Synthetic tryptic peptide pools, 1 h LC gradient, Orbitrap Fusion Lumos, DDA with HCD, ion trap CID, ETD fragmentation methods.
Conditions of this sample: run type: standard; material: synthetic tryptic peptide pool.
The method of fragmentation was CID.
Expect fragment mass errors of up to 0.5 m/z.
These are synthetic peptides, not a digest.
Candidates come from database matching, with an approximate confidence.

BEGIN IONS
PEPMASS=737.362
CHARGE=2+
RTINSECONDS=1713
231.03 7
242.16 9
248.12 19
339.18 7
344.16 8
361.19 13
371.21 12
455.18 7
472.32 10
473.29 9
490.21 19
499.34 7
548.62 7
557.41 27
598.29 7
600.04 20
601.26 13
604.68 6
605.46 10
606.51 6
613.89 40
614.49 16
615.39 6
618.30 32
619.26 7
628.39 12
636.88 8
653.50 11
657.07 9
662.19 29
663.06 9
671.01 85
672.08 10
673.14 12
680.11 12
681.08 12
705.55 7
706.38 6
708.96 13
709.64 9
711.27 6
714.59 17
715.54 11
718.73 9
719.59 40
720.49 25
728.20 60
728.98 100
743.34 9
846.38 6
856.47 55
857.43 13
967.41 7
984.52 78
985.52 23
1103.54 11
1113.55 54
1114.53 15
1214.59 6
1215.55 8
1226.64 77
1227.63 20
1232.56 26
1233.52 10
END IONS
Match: LQEKEDLQELND (0.99)
Modified residues: none
Calculated mass: 1472.6995 Da
Share of listed intensity explained: 64%
Backbone bonds with an ion: 11 of 11
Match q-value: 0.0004
Observed mass: 1472.709 Da
What each peak is: 248.12 is y2 | 361.19 is y3 | 490.21 is y4 | 618.30 is y5 | 846.38 is y7 | 1103.54 is y9 | 1232.56 is y10 | 681.08 is y11^2 | 242.16 is b2 | 371.21 is b3 | 499.34 is b4 | 628.39 is b5 | 743.34 is b6 | 856.47 is b7 | 984.52 is b8 | 1113.55 is b9 | 557.41 is b9^2 | 1226.64 is b10 | 613.89 is b10^2 | 671.01 is b11^2 | 231.03 is y2-NH3 | 344.16 is y3-NH3 | 472.32 is y4-H2O | 1214.59 is y10-H2O | 1215.55 is y10-NH3 | 967.41 is b8-NH3 | 728.20 is p-H2O^2 | 619.26 is y5 M+1 | 857.43 is b7 M+1 | 985.52 is b8 M+1 | 1114.53 is b9 M+1 | 1227.63 is b10 M+1 | 1233.52 is y10 M+1